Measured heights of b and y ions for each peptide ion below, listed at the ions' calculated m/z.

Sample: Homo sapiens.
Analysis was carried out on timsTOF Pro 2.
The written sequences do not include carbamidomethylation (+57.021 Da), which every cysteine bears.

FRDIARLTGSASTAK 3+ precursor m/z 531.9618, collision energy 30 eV
<pre>
218.150: 3% "y2"
304.177: 17% "b2"
311.164: 35% "y7++"
319.198: 37% "y3"
380.217: 44% "b6++"
406.230: 35% "y4"
419.204: 28% "b3"
436.759: 31% "b7++"
477.267: 24% "y5"
487.283: 30% "b8++"
496.280: 29% "y10++"
515.793: 30% "b9++"
531.799: 11% "y11++"
532.288: 100% "b4"
559.309: 62% "b10++"
564.299: 30% "y6"
588.341: 37% "y12++"
594.828: 36% "b11++"
603.325: 48% "b5"
621.320: 49% "y7"
638.344: 54% "b12++"
645.854: 6% "y13++"
688.868: 62% "b13++"
722.368: 57% "y8"
724.386: 71% "b14++"
759.426: 13% "b6"
835.452: 26% "y9"
</pre>

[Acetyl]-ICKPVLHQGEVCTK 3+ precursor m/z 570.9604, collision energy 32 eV
<pre>
320.678: 26% "b5++"
408.191: 34% "y3"
507.260: 33% "y4"
536.266: 36% "y9++"
538.289: 42% "b9++"
541.280: 52% "b4"
634.327: 24% "y11++"
640.349: 100% "b5"
652.345: 14% "b11++"
782.884: 17% "b13++"
890.492: 8% "b7"
1071.525: 18% "y9"
</pre>

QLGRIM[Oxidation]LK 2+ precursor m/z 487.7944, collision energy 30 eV
<pre>
407.232: 57% "y3"
455.272: 100% "b4"
568.357: 78% "b5"
715.392: 69% "b6"
733.439: 58% "y6"
846.523: 30% "y7"
</pre>

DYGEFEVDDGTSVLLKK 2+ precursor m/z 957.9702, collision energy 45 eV
<pre>
465.162: 65% "b4"
501.376: 64% "y4"
600.444: 89% "y5"
612.230: 62% "b5"
687.476: 100% "y6"
741.273: 88% "b6"
788.524: 47% "y7"
845.545: 38% "y8"
955.368: 60% "b8"
960.572: 25% "y9"
1070.395: 83% "b9"
1075.599: 72% "y10"
1174.668: 9% "y11"
1228.464: 43% "b11"
1303.710: 63% "y12"
1450.779: 48% "y13"
1636.843: 21% "y15"
</pre>

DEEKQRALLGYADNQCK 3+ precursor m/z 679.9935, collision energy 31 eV
<pre>
307.143: 56% "y2"
374.119: 40% "b3"
393.691: 45% "b6++"
429.209: 39% "b7++"
435.202: 38% "y3"
485.751: 85% "b8++"
534.743: 50% "y9++"
542.293: 57% "b9++"
549.245: 57% "y4"
570.804: 59% "b10++"
591.285: 51% "y10++"
652.336: 56% "b11++"
664.272: 56% "y5"
687.854: 45% "b12++"
704.854: 43% "y12++"
735.309: 26% "y6"
745.368: 100% "b13++"
768.883: 38% "y13++"
786.374: 41% "b6"
802.389: 36% "b14++"
832.930: 32% "y14++"
866.418: 34% "b15++"
897.452: 33% "y15++"
898.372: 41% "y7"
946.434: 35% "b16++"
955.394: 40% "y8"
970.495: 14% "b8"
1068.478: 38% "y9"
1083.579: 34% "b9"
1140.601: 21% "b10"
1303.664: 23% "b11"
</pre>

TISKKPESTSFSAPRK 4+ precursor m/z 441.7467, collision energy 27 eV
<pre>
303.214: 61% "y2"
353.206: 100% "y6++"
396.722: 75% "y7++"
400.267: 41% "y3"
447.246: 74% "y8++"
471.304: 57% "y4"
490.762: 62% "y9++"
558.336: 54% "y5"
558.361: 41% "b5"
603.809: 94% "y11++"
603.822: 79% "b11++"
667.857: 51% "y12++"
705.404: 33% "y6"
792.436: 50% "y7"
871.488: 18% "b8"
893.484: 48% "y8"
972.536: 18% "b9"
980.516: 7% "y9"
1109.559: 14% "y10"
1206.611: 48% "y11"
</pre>

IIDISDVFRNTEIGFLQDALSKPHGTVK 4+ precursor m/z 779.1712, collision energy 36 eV
<pre>
342.202: 75% "b3"
455.286: 59% "b4"
519.309: 81% "y10++"
638.362: 48% "y6"
640.852: 80% "y12++"
697.394: 70% "y13++"
702.362: 55% "b12++"
756.414: 88% "b7"
766.457: 61% "y7"
799.438: 55% "y15++"
853.489: 61% "y8"
855.981: 100% "y16++"
966.573: 36% "y9"
971.026: 91% "y18++"
1037.610: 32% "y10"
1152.637: 30% "y11"
1173.626: 50% "b10"
1403.717: 45% "b12"
</pre>

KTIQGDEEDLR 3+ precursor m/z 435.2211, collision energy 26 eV
<pre>
288.203: 29% "y2"
343.234: 30% "b3"
403.230: 41% "y3"
471.293: 41% "b4"
481.215: 28% "y8++"
528.314: 21% "b5"
532.273: 72% "y4"
643.341: 44% "b6"
661.315: 49% "y5"
772.384: 75% "b7"
776.342: 22% "y6"
833.364: 100% "y7"
961.422: 19% "y8"
1016.453: 18% "b9"
</pre>

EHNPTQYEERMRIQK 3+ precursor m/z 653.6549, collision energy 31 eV
<pre>
267.109: 80% "b2"
381.152: 68% "b3"
416.253: 19% "y6++"
478.204: 27% "b4"
480.774: 50% "y7++"
545.295: 13% "y8++"
789.906: 44% "y12++"
846.928: 100% "y13++"
999.417: 13% "b8"
</pre>

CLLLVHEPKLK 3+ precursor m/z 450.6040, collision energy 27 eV
<pre>
260.197: 30% "y2"
274.122: 60% "b2"
368.712: 39% "b6++"
376.227: 56% "y6++"
387.206: 30% "b3"
425.761: 73% "y7++"
482.303: 100% "y8++"
485.345: 25% "y4"
500.290: 42% "b4"
538.845: 80% "y9++"
595.387: 25% "y10++"
602.350: 45% "b10++"
614.387: 36% "y5"
736.417: 35% "b6"
751.446: 38% "y6"
850.515: 45% "y7"
963.599: 40% "y8"
</pre>

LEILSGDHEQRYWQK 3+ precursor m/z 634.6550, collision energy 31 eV
<pre>
243.134: 53% "b2"
356.218: 34% "b3"
461.251: 67% "y3"
469.302: 44% "b4"
519.262: 44% "y7++"
556.334: 23% "b5"
587.791: 34% "y8++"
624.314: 32% "y4"
645.305: 32% "y9++"
673.815: 61% "y10++"
717.331: 49% "y11++"
773.873: 69% "y12++"
780.415: 10% "y5"
830.416: 100% "y13++"
878.426: 22% "b14++"
894.937: 33% "y14++"
908.474: 35% "y6"
994.484: 35% "b9"
1174.575: 23% "y8"
1289.602: 27% "y9"
</pre>